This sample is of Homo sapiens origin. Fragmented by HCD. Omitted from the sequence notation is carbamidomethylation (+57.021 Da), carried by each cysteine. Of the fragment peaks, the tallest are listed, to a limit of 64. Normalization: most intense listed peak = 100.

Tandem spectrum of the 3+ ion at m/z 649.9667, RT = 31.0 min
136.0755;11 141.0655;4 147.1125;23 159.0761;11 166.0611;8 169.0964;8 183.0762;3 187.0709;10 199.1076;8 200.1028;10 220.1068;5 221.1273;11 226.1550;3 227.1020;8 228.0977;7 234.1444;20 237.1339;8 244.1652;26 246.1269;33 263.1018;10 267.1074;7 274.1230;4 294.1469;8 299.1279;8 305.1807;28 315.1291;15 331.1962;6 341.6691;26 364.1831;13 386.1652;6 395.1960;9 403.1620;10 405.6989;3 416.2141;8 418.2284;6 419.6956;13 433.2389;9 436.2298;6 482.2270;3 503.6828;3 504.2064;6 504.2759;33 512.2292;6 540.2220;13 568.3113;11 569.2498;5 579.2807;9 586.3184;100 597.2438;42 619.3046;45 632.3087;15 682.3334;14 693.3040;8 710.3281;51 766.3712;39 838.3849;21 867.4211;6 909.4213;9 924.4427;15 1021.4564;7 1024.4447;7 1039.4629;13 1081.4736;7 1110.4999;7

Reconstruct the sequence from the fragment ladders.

Neutral precursor mass: 1946.878 Da, from m/z 649.9667 at charge 3+.

With water plus a proton (19.018) as the starting point, the y ladder from the C-terminus reads:
y1 147.1125: +128.0947 = K
y2 234.1444: +87.0319 = S
y3 305.1807: +71.0363 = A
y4 433.2389: +128.0582 = Q
y5 504.2759: +71.0370 = A
y6 619.3046: +115.0287 = D
y7 766.3712: +147.0666 = F
y8 867.4211: +101.0499 = T
y9 924.4427: +57.0216 = G
y10 1039.4629: +115.0202 = D
y11 1110.4999: +71.0370 = A
Delta mass, final y ion to intact peptide (MH+): 837.39 = residues not identified by this step

Take a proton (1.007) as the start and read the b series from the N-terminus:
b2 274.1230: +273.1157 = tentatively C(+57.02) + L/I, or S + W, order unknown
b3 403.1620: +129.0390 = E
b4 540.2220: +137.0600 = H
b5 597.2438: +57.0218 = G
b6 710.3281: +113.0843 = L/I
b7 838.3849: +128.0568 = Q
b8 909.4213: +71.0364 = A
b9 1024.4447: +115.0234 = D
b10 1081.4736: +57.0289 = G

What the steps support is [273.1157 Da]EHGLQADGTFDAQASK; they leave the rest open. I and L are not distinguished.

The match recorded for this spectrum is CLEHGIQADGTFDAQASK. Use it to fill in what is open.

- C[Carbamidomethyl]L: calculated 273.115, observed 273.1157
Calculated mass 1946.879 Da; observed 1946.878 Da.

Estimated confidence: confident
Peak identities: 141.07 (internal-GT-H2O), 147.11 (y_1), 159.08 (internal-GT), 187.07 (internal-AD), 200.10 (internal-QA), 234.14 (y_2), 246.13 (a_2), 263.10 (internal-FD), 267.11 (internal-EH), 274.12 (b_2), 299.13 (b_5++), 305.18 (y_3), 315.13 (internal-QAD), 386.17 (internal-DAQA), 403.16 (b_3), 416.21 (y_4-NH3), 419.70 (b_7++), 433.24 (y_4), 436.23 (internal-HGIQ), 504.28 (y_5), 512.23 (a_4), 540.22 (b_4), 569.25 (a_5), 597.24 (b_5), 619.30 (y_6), 682.33 (a_6), 710.33 (b_6), 766.37 (y_7), 838.38 (b_7), 867.42 (y_8), 909.42 (b_8), 924.44 (y_9), 1021.46 (y_10-H2O), 1024.44 (b_9), 1039.46 (y_10), 1081.47 (b_10), 1110.50 (y_11)